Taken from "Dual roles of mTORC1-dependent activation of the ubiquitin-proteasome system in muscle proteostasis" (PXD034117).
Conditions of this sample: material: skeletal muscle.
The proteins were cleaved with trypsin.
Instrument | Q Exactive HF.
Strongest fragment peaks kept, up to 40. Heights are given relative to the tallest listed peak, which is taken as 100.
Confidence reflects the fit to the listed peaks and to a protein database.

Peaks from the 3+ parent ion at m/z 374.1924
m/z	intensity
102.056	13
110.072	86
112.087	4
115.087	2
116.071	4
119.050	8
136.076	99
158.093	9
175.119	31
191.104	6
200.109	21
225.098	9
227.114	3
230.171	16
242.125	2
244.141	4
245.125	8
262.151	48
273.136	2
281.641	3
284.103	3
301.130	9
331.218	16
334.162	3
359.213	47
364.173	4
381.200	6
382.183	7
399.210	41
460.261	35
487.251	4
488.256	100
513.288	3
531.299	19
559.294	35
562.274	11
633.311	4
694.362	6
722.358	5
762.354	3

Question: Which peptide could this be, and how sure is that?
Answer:
1) [TMT6plex]-EEAYHSR [0.99]

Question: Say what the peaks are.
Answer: imm(E) 102.056 | imm(H) 110.072 | imm(R-NH3) 112.087 | imm(Y) 136.076 | y1-NH3 158.093 | y1 175.119 | y3-H2O^2 191.104 | y3^2 200.109 | int(HS) 225.098 | cleaved tag 230.171 | y2-H2O 244.141 | y2-NH3 245.125 | y2 262.151 | int(YH-CO) 273.136 | y4^2 281.641 | int(YH) 301.130 | a1 331.218 | b1 359.213 | y3-H2O 381.200 | y3-NH3 382.183 | y3 399.210 | a2 460.261 | b2 488.256 | a3 531.299 | b3 559.294 | y4 562.274 | y5 633.311 | a4 694.362 | b4 722.358 | y6 762.354

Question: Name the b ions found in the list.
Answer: b1, b2, b3 and b4.

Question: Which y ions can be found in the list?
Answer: y1, y2, y3, y4, y5 and y6.

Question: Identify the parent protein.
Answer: Heterogeneous nuclear ribonucleoprotein U-like protein 2 (Hnrnpul2, Q00PI9), residues 217 to 223.

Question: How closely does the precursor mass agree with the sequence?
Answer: With a calculated m/z of 374.1910, the error comes to +3.7 ppm.